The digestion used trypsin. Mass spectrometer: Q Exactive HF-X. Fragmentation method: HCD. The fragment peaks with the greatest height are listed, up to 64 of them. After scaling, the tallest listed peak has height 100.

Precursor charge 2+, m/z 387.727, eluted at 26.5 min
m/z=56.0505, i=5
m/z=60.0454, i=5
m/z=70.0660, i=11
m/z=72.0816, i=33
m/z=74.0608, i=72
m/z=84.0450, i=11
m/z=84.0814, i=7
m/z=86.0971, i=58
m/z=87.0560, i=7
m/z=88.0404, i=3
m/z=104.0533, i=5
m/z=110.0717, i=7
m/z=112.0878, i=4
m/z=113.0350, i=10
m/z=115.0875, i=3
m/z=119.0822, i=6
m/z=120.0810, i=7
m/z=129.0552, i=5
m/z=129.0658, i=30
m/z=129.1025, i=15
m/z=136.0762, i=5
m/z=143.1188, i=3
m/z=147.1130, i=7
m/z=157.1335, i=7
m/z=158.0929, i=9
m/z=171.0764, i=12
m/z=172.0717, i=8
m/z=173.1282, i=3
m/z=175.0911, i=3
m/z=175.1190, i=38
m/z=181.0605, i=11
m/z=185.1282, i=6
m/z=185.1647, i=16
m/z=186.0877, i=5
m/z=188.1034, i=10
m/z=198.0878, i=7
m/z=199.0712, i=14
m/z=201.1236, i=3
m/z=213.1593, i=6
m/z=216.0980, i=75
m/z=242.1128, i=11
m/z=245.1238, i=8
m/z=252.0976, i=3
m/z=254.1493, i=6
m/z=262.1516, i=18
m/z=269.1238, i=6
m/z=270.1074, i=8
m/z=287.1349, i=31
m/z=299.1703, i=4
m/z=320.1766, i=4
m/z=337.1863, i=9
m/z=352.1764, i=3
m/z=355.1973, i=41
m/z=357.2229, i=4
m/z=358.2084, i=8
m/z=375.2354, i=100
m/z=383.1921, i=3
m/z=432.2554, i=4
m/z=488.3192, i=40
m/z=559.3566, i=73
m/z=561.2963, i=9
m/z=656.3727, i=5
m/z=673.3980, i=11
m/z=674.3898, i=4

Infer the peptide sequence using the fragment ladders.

For the precursor at m/z 387.727 in charge state 2+, the neutral mass is 773.439 Da.

Reading from the C-terminal end, the y series starts at water plus a proton (19.018):
y1 175.1190: +156.1012 = R
y2 262.1516: +87.0326 = S
y3 375.2354: +113.0838 = L/I
y4 488.3192: +113.0838 = L/I
y5 559.3566: +71.0374 = A
y6 673.3980: +114.0414 = N
The whole peptide (MH+) lies 101.05 above the last y ion, matching T

The b series goes from the N-terminus, and its starting value is a proton (1.007):
b2 216.0980: +215.0907 = a gap (could be N + T, or Q + S, in either order)
b3 287.1349: +71.0369 = A

Sequence matched: TNAILSR (theoretical mass 773.440 Da). These steps cannot tell L from I.

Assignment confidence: 99%
Fragment matches:
375.24 y3
216.10 b2
559.36 y5
74.06 a1
86.10 imm(L/I)
488.32 y4
175.12 y1
287.13 b3
262.15 y2
199.07 b2-NH3
673.40 y6
188.10 a2
158.09 y1-NH3
245.12 y2-NH3
270.11 b3-NH3
358.21 y3-NH3
157.13 internal AI-CO
198.09 b2-H2O
87.06 imm(N)
269.12 b3-H2O
185.13 internal AI
656.37 y6-NH3
60.05 imm(S)
186.09 internal NA
112.09 imm(R-NH3)
299.17 internal NAI
357.22 y3-H2O
201.12 internal LS
173.13 internal LS-CO
383.19 b4-NH3